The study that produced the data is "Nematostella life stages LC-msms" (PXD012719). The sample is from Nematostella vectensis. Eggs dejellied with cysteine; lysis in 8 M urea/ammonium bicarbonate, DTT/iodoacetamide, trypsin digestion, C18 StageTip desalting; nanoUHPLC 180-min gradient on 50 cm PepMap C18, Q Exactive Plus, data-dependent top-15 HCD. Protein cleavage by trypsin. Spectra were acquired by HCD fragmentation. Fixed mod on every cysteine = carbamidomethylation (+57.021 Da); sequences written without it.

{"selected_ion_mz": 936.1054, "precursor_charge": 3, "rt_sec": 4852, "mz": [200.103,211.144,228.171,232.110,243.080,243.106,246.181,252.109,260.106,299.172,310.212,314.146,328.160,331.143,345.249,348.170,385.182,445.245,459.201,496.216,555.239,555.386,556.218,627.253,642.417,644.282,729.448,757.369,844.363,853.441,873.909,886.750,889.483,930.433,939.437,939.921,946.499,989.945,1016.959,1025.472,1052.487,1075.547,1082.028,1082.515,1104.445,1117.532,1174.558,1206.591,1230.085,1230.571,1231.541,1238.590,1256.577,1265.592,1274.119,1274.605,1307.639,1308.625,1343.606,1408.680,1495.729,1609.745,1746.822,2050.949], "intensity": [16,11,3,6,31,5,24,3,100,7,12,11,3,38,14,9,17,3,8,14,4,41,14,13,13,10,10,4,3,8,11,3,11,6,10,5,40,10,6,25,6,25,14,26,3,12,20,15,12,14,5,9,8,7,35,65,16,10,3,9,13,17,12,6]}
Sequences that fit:
1) MQAQNAIATMHNSTTMEGCSSPLVVK	almost certain
PTMs: only the fixed ones
Formula: C114H192N34O40S4
Calculated mass: 2805.2918 Da
Mass error: +0.9 ppm
Share of listed intensity explained: 80%
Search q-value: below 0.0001
Neutral mass: 2805.294 Da
Stretches of unproven order: M1-Q2, P22-L23, V25-K26
Peak identities:
ion	m/z
y2	246.181
y3	345.249
y5	555.386
y6	642.417
y7	729.448
y8	889.483
y8++	445.245
y9	946.499
y10	1075.547
y11	1206.591
y12	1307.639
y13	1408.680
y14	1495.729
y15	1609.745
y16	1746.822
y16++	873.909
y17++	939.437
y18++	989.945
y19++	1025.472
y20++	1082.028
y21++	1117.532
y22++	1174.558
y23++	1238.590
y24++	1274.119
b2	260.106
b3	331.143
b4	459.201
b6	644.282
b7	757.369
b23++	1231.541
y2-H2O	228.171
y19-NH3++	1016.959
y23-NH3++	1230.085
y24-NH3++	1265.592
b2-NH3	243.080
b5-H2O	555.239
b5-NH3	556.218
b6-NH3	627.253
a2	232.110
precursor-NH3+++	930.433
QA internal	200.103
PL internal	211.144
HN internal	252.109
NAI internal	299.172
PLV internal	310.212
AQN internal	314.146
QAQ internal	328.160
AQNA internal	385.182